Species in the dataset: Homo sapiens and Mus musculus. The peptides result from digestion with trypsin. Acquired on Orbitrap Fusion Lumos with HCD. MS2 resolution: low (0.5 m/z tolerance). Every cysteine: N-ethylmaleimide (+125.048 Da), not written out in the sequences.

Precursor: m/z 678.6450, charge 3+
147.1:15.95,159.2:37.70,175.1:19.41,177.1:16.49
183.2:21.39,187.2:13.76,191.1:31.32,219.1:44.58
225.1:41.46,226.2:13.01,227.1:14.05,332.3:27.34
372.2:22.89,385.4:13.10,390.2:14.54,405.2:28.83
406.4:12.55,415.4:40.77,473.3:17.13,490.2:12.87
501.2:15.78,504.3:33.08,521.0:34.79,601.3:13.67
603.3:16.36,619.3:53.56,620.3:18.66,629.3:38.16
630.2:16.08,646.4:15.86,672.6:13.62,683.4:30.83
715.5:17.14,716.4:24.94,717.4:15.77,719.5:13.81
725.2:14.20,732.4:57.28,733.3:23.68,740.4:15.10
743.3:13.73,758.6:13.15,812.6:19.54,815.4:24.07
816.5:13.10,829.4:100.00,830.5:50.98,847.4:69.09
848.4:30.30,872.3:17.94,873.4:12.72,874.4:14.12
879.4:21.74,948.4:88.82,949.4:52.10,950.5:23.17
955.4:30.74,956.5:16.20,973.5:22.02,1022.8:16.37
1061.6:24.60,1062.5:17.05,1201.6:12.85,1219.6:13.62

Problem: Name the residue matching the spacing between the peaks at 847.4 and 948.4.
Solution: The peaks are 101.0 apart, matching threonine (T) with residue mass 101.0.

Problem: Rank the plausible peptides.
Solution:
1) SHFEQWGTLTDCVVMR (confidence 99%)

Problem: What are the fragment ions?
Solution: 159.2 is imm(W), 175.1 is y1, 225.1 is b2, 372.2 is b3, 405.2 is y3, 501.2 is b4, 504.3 is y4, 601.3 is a5 or y10-H2O 2+, 629.3 is b5, 630.2 is b5 13C, 732.4 is y5, 733.3 is y5 13C, 758.6 is y12-H2O 2+, 815.4 is b6 or b13 2+, 829.4 is y6-H2O, 830.5 is y6-H2O 13C, 847.4 is y6, 848.4 is y6 13C, 872.3 is b7, 873.4 is b7 13C, 948.4 is y7, 949.4 is y7 13C, 955.4 is b8-H2O, 956.5 is b8-H2O 13C, 973.5 is b8, 1061.6 is y8, 1062.5 is y8 13C, 1201.6 is y10-H2O, 1219.6 is y10

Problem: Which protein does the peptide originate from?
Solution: Heterogeneous nuclear ribonucleoprotein A1 (HNRNPA1, P09651, Homo sapiens), residues 32 to 47 (other genes whose proteins hold it: 3).

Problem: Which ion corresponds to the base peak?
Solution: m/z 829.4 is labelled y6-H2O, which refers to the last 6 residues (DCVVMR), charge 1+ after loss of water.

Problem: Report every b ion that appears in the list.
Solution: b2, b3, b4, b5, b7 and b8.